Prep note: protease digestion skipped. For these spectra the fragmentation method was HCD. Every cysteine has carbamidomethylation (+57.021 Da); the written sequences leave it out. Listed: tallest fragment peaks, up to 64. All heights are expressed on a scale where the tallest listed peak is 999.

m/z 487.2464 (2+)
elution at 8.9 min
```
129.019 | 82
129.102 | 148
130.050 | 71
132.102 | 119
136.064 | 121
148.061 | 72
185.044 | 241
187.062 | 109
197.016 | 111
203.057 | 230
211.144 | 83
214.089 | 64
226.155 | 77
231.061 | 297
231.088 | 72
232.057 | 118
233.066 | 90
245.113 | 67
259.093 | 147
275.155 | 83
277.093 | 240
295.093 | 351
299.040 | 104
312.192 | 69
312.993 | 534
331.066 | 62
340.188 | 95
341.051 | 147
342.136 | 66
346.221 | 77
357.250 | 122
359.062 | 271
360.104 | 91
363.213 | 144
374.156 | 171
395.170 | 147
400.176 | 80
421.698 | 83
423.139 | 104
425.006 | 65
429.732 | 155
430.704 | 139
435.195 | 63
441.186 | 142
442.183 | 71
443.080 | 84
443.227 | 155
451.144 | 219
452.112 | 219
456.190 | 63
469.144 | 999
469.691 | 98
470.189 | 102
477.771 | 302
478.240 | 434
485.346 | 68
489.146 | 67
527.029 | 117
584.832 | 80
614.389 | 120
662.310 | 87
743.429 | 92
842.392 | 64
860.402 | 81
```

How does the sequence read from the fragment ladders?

With a charge of 2+, the precursor at m/z 487.2464 amounts to 972.478 Da as a neutral molecule.

y ions in order from the C-terminus, measured from water plus a proton (19.018):
y1 132.102: +113.084 = L/I
y3 357.250: +225.148 = possibly K + P
y4 485.346: +128.096 = K
y5 614.389: +129.043 = E
y6 743.429: +129.040 = E
What remains between the final y ion and the whole peptide (MH+)? 230.06 = a gap consistent with D + D

Reading from the N-terminal end, the b series starts at a proton (1.007):
b2 231.061: +230.054 = a gap consistent with D + D
b3 360.104: +129.043 = E
b4 489.146: +129.042 = E
b 842.392: +353.246 = a gap of unknown composition
MH+ less water exceeds the last b ion by 113.08, corresponding to L/I

Sequence with mass gaps: [230.054 Da]EEK[225.148 Da]L. L = Leu or Ile.

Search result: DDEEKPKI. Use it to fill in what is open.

Gap 230.054 -> DD (230.054)
Gap 225.148 -> PK (225.148)
Whole peptide: calculated 972.476 Da, measured 972.478.

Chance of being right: 99%
Peak labels:
mz,ion
132.102,y1
231.061,b2
357.250,y3
360.104,b3
363.213,y6-18^2+
421.698,b7^2+
429.732,y7^2+
478.240,precursor-18^2+
485.346,y4
489.146,b4
614.389,y5
743.429,y6
842.392,b7